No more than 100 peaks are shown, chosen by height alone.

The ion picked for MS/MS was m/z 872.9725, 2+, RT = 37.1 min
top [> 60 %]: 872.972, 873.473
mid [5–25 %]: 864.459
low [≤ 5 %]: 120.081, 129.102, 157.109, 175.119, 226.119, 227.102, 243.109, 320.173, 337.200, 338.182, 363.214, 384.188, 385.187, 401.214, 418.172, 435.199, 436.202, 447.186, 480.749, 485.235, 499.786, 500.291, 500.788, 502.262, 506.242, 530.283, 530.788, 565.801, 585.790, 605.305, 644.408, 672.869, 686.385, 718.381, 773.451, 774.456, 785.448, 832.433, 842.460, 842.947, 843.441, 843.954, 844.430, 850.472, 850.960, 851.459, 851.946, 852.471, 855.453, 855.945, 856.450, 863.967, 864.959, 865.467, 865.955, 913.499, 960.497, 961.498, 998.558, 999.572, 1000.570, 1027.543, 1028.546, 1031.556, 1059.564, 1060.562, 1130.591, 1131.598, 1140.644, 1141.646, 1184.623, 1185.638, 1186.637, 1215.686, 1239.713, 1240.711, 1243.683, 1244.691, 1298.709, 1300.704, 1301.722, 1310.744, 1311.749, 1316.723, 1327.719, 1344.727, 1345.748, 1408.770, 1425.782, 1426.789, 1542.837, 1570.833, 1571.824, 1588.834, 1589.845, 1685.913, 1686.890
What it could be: {"RYDAVLNQVAITPER": "99%"}
Modified residues: none; Elemental formula: C76H125N23O24; Theoretical neutral mass: 1743.9268 Da; Error: +2.1 ppm; Intensity explained: 95%; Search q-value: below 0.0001; Source protein: Transporter substrate-binding domain-containing protein (GPY51_10260, A0A6L9JN91); Residues: 93-107; Residues whose order the peaks leave open: L6-N7, P13-E14
Peak assignments: 175.119 y(1); 401.214 y(3); 502.262 y(4); 686.385 y(6); 785.448 y(7); 1140.644 y(10); 1239.713 y(11); 1310.744 y(12); 1425.782 y(13); 1588.834 y(14); 320.173 b(2); 435.199 b(3); 506.242 b(4); 605.305 b(5); 832.433 b(7); 960.497 b(8); 480.749 b(8)^2+; 1059.564 b(9); 530.283 b(9)^2+; 1130.591 b(10); 565.801 b(10)^2+; 1243.683 b(11); 1344.727 b(12); 672.869 b(12)^2+; 1570.833 b(14); 157.109 y(1)-18; 384.188 y(3)-17; 485.235 y(4)-17; 418.172 b(3)-17; 1031.556 a(9); 1215.686 a(11); 1316.723 a(12); 1542.837 a(14); 863.967 parent-18^2+; 864.459 parent-17^2+; 872.972 parent^2+; 227.102 PE internal; 243.109 NQ internal; 385.187 y(3)-17 isotope; 436.202 b(3) isotope; 530.788 b(9)^2+ isotope; 864.959 parent-17^2+ isotope; 865.467 parent-17^2+ 2nd isotope; 865.955 parent-17^2+ 3rd isotope; 873.473 parent^2+ isotope; 961.498 b(8) isotope; 1060.562 b(9) isotope; 1131.598 b(10) isotope; 1141.646 y(10) isotope; 1240.711 y(11) isotope; 1244.691 b(11) isotope; 1311.749 y(12) isotope; 1345.748 b(12) isotope; 1426.789 y(13) isotope; 1571.824 b(14) isotope; 1589.845 y(14) isotope

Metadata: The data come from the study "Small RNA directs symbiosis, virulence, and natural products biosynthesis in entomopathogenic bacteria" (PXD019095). The sample was obtained from Photorhabdus laumondii. The peptides come from proteins digested with trypsin. The instrument used was Q Exactive.